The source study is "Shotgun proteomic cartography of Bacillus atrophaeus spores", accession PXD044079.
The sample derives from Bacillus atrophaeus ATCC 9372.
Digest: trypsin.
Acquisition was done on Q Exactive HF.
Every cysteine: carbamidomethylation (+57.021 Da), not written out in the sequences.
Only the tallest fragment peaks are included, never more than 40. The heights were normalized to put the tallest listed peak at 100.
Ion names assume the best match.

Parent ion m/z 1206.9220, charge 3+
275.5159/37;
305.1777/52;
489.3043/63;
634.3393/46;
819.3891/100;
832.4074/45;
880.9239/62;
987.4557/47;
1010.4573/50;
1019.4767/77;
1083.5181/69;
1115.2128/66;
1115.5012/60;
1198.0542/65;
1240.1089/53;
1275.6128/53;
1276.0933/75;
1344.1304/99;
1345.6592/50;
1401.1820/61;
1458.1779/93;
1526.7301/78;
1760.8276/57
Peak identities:
y3+	305.1777
y5+	489.3043
b7+	819.3891
y15++	832.4074
y16++	880.9239
y23++	1240.1089
y24++	1275.6128
y25++	1344.1304
y27++	1458.1779
y14+	1526.7301
y16+	1760.8276
Rank 1: YLGEQIDIHAGGQDLTFPHHENEIAQSEALTGK, fairly high
PTMs: none
Theoretical neutral mass: 3617.7387 Da
Precursor error: +1.5 ppm
Matched intensity: 52%
Bond coverage: 10 of 32
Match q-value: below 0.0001
Measured neutral mass: 3617.744 Da
Residues whose order the peaks leave open: Y1-I6, G11-F17, H20-E28, A29-L30, T31-K33